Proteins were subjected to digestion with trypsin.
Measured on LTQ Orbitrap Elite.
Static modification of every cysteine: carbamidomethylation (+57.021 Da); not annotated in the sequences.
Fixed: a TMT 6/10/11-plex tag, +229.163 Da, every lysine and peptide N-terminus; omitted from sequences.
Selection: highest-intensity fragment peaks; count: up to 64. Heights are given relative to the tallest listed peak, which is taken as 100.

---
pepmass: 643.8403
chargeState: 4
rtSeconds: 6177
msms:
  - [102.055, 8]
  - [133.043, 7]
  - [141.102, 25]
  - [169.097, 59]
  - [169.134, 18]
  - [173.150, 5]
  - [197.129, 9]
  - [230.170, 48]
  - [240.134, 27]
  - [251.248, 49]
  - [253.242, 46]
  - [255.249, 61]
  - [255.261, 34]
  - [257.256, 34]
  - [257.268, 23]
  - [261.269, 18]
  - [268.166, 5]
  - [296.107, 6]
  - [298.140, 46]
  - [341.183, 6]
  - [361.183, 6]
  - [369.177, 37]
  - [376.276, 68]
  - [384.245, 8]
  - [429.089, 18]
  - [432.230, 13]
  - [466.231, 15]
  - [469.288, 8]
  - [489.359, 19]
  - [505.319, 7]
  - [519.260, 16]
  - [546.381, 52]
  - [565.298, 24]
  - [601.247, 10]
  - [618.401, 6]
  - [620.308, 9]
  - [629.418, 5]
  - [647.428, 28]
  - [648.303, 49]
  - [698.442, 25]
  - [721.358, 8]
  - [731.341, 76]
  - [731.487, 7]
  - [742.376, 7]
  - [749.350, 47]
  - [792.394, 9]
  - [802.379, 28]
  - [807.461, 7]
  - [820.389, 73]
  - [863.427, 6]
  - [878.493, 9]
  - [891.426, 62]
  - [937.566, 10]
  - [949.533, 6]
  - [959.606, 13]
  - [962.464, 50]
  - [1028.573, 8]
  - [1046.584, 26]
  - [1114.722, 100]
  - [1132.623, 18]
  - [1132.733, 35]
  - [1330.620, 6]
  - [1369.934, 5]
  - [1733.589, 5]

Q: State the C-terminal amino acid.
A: Lysine (K)

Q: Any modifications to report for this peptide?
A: Negative.

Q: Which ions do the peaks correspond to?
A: 376.276 [y1], 489.359 [y2], 546.381 [y3], 647.428 [y4], 807.461 [y5], 878.493 [y6], 949.533 [y7], 1046.584 [y8], 432.230 [b2], 519.260 [b3], 648.303 [b4], 749.350 [b5], 820.389 [b6], 891.426 [b7], 962.464 [b8], 1330.620 [b12], 629.418 [y4-H2O], 1028.573 [y8-H2O], 731.341 [b5-H2O], 802.379 [b6-H2O], 620.308 [a4], 721.358 [a5], 792.394 [a6], 863.427 [a7], 141.102 [int AP-CO], 169.097 [int AP], 169.134 [int PV-CO], 197.129 [int PV], 240.134 [int AAP], 268.166 [int APV], 298.140 [int PAE], 369.177 [int APAE], 466.231 [int PAEAP], 565.298 [int PAEAPV], 102.055 [imm(E)], 133.043 [imm(C(cam))], 230.170 [tag ion]

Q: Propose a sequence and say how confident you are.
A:
1. SDSETAAAPAEAPVPAACTGIK (almost certain)

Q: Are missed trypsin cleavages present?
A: None present.